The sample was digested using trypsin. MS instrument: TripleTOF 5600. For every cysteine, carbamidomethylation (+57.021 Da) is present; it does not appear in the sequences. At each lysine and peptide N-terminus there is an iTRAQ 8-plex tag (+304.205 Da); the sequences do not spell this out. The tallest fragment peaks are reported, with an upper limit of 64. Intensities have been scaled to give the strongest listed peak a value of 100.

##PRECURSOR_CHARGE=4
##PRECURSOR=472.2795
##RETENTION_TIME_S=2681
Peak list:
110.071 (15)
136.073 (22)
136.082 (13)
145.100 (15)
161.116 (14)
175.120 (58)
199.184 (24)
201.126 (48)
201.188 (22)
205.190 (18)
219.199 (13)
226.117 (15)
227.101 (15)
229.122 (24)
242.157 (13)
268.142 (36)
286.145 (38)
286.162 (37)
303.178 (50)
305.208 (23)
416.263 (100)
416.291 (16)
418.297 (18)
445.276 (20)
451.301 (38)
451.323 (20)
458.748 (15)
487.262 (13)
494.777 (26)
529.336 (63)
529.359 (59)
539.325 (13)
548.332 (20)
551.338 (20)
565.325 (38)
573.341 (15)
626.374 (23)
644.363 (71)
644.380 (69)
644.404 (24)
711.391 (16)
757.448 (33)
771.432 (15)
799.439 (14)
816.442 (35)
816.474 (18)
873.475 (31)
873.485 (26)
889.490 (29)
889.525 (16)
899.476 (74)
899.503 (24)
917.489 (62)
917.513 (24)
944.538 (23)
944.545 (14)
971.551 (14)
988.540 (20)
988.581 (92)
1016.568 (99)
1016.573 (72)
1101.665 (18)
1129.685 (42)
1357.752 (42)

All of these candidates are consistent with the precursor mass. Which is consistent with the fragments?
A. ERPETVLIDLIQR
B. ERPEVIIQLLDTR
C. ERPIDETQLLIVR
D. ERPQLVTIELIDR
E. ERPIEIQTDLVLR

A.

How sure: 0.99
Fragment assignments: 416.26 is y3, 1016.57 is b6, 899.48 is b5-H2O, 644.38 is y5, 529.34 is y4, 917.49 is b5, 175.12 is y1, 303.18 is y2, 1357.75 is b9, 286.15 is y2-NH3, 565.33 is b7++, 816.44 is b4, 757.45 is y6, 626.37 is y5-H2O, 305.21 is cleaved tag, 573.34 is b2-NH3, 799.44 is b4-NH3